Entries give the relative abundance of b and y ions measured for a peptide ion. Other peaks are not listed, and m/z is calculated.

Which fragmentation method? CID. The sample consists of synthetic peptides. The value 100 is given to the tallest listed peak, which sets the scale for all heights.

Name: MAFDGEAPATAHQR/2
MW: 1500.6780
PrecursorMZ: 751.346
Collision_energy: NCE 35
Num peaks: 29
303.178 5 y2
350.153 2 b3
390.709 1 y7++
426.228 4 y8++
440.236 10 y3
465.180 7 b4
490.749 2 y9++
511.274 15 y4
519.260 16 y10++
576.773 6 y11++
600.261 4 b12++
612.321 17 y5
650.307 21 y12++
651.244 9 b6
664.290 1 b13++
683.358 7 y6
685.826 4 y13++
722.281 23 b7
780.411 100 y7
819.334 2 b8
851.448 43 y8
890.371 3 b9
980.491 8 y9
991.419 6 b10
1037.512 25 y10
1062.456 2 b11
1152.539 4 y11
1199.515 8 b12
1327.574 7 b13

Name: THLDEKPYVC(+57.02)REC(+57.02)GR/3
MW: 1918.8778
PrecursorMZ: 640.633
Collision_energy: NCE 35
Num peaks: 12
239.114 14 b2
352.198 7 b3
392.171 2 y3
467.225 4 b4
596.267 4 b5
598.769 11 y9++
622.292 2 b10++
662.816 15 y10++
727.337 22 y11++
764.864 1 b12++
784.851 43 y12++
841.393 100 y13++

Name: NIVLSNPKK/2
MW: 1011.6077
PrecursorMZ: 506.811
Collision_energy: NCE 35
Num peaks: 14
228.134 21 b2
243.655 1 y4++
327.203 23 b3
372.261 5 y3
393.248 10 y7++
440.287 6 b4
449.790 7 y8++
486.303 4 y4
527.319 2 b5
573.336 18 y5
641.362 2 b6
686.420 40 y6
785.488 100 y7
866.509 5 b8

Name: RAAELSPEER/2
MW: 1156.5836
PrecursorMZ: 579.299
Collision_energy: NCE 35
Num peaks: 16
175.119 12 y1
271.158 1 b5++
299.183 1 b3
304.162 72 y2
428.225 14 b4
530.257 5 y4
541.309 6 b5
617.289 4 y5
628.341 20 b6
725.394 2 b7
730.373 19 y6
854.437 100 b8
859.416 3 y7
930.453 6 y8
983.479 25 b9
1001.490 14 y9

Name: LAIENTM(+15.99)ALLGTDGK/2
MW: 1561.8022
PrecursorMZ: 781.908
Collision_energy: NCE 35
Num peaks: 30
298.213 11 b3
319.161 16 y3
387.721 5 y8++
420.209 13 y4
427.255 13 b4
461.239 5 y9++
477.230 100 y5
511.763 8 y10++
541.298 11 b5
568.784 8 y11++
590.314 63 y6
633.306 21 y12++
642.346 11 b6
689.848 61 y13++
703.398 39 y7
725.366 29 y14++
774.436 32 y8
789.381 5 b7
860.418 13 b8
921.471 29 y9
973.502 34 b9
1022.519 32 y10
1086.586 50 b10
1136.562 50 y11
1143.608 8 b11
1244.656 13 b12
1265.604 50 y12
1359.682 13 b13
1378.688 5 y13
1416.704 5 b14

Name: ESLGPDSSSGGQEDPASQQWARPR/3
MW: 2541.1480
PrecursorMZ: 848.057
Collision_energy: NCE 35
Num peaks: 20
343.198 1 y5++
387.187 3 b4
471.257 1 y7++
514.773 6 y8++
599.267 80 b6
656.331 14 y11++
686.299 1 b7
720.853 18 y12++
773.331 1 b8
784.882 6 y13++
813.448 20 y6
841.903 7 y15++
885.419 72 y16++
972.451 65 y18++
1029.965 11 y19++
1078.491 100 y20++
1107.002 73 y21++
1163.544 10 y22++
1196.628 6 y10
1346.534 4 b14

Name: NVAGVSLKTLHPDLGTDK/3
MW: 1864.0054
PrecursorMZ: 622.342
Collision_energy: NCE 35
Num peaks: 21
214.119 4 b2
285.156 2 b3
373.190 2 y7++
441.246 2 b5
528.278 2 b6
533.293 5 y5
548.785 1 y10++
560.827 5 b11++
612.833 1 y11++
666.867 3 b13++
669.375 2 y12++
712.891 13 y13++
745.373 12 y7
762.425 4 y14++
790.936 30 y15++
826.454 100 y16++
859.957 4 b17++
882.432 3 y8
983.588 1 b10
1096.563 2 y10
1120.647 1 b11

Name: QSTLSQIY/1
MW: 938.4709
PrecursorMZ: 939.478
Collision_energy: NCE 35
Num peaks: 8
423.224 5 y3
430.230 8 b4
510.256 8 y4
517.262 10 b5
623.340 5 y5
645.320 27 b6
724.388 17 y6
758.404 100 b7

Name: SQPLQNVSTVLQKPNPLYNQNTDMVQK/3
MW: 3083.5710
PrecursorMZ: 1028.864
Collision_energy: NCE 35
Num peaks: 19
725.853 7 y12++
767.405 7 b7
831.401 15 y14++
895.449 22 y15++
923.015 4 b17++
955.484 4 b9
959.478 15 y16++
1016.020 22 y17++
1065.554 7 y18++
1077.499 11 y9
1116.078 11 y19++
1159.594 59 y20++
1209.128 7 y21++
1240.563 7 y10
1266.150 26 y22++
1290.656 4 b23++
1295.695 4 b12
1330.179 19 y23++
1435.247 100 y25++

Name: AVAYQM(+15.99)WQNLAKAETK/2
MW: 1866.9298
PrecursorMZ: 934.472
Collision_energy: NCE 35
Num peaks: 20
377.203 20 y3
448.240 40 y4
576.335 40 y5
647.372 40 y6
732.369 20 y12++
760.456 20 y7
813.901 20 y13++
849.419 100 y14++
866.387 10 b7
874.499 60 y8
994.445 10 b8
1002.558 30 y9
1188.637 50 y10
1221.572 30 b10
1292.609 30 b11
1335.673 30 y11
1420.704 10 b12
1463.731 10 y12
1491.741 20 b13
1620.784 30 b14

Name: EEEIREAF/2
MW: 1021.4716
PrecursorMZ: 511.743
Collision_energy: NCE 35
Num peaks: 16
166.086 65 y1
237.123 11 y2
259.092 4 b2
366.166 9 y3
382.701 9 y6++
388.135 7 b3
429.204 35 b7++
447.222 7 y7++
501.219 7 b4
522.267 100 y4
635.351 28 y5
657.320 4 b5
764.394 22 y6
786.363 4 b6
857.400 35 b7
893.436 2 y7

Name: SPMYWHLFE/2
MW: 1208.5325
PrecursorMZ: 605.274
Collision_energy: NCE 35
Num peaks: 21
185.092 6 b2
295.129 50 y2
316.133 11 b3
366.179 2 y5++
401.671 23 b6++
408.213 9 y3
447.711 7 y6++
458.213 32 b7++
479.196 30 b4
513.231 59 y7++
531.747 64 b8++
545.272 38 y4
561.758 57 y8++
665.275 18 b5
731.351 98 y5
802.334 33 b6
894.414 100 y6
915.418 91 b7
1025.455 58 y7
1062.487 55 b8
1122.508 2 y8

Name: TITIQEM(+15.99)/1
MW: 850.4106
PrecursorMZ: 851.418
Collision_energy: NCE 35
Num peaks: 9
295.096 13 y2
316.187 11 b3
423.154 84 y3
429.271 10 b4
536.238 42 y4
557.329 39 b5
637.286 100 y5
686.372 62 b6
750.370 1 y6

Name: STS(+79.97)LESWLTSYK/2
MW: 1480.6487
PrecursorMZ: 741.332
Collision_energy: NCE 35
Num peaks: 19
310.176 3 y2
356.085 2 b3
397.208 16 y3
399.213 2 y6++
498.256 29 y4
563.793 2 y9++
598.212 100 b5
611.340 21 y5
647.292 30 y10++
685.244 10 b6
697.816 3 y11++
797.419 12 y6
871.323 2 b7
884.451 41 y7
984.407 2 b8
1013.494 26 y8
1085.455 2 b9
1126.578 5 y9
1293.576 6 y10